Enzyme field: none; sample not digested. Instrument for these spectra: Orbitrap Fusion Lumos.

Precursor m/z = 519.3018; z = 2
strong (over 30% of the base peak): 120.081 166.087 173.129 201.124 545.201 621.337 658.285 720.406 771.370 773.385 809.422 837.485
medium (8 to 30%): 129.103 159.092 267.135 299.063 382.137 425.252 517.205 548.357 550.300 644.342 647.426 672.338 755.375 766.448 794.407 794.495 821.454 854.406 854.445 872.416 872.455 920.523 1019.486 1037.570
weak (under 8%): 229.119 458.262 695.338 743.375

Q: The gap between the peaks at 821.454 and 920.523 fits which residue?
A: Observed 99.069, residue mass 99.068, matched to valine (V).

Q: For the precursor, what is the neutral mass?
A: Computed: 1036.589 Da. Method: (m/z − 1.00728) × 2.

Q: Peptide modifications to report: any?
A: None to report.

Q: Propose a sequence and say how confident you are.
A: {"SLAELVHAVV": "confident, 99%"}

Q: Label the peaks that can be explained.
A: a2 (173.129), b2 (201.124), y8 (837.485), b8 (821.454), y4 (425.252), y7 (766.448), b9 (920.523)

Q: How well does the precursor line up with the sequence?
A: The theoretical value, m/z 519.3031, yields a relative error of -2.5 ppm.

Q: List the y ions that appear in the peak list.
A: y4, y7 and y8.

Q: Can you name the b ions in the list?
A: b2, b8 and b9.

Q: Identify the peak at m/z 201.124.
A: m/z 201.124 = b2; the first 2 residues (SL), charge 1+.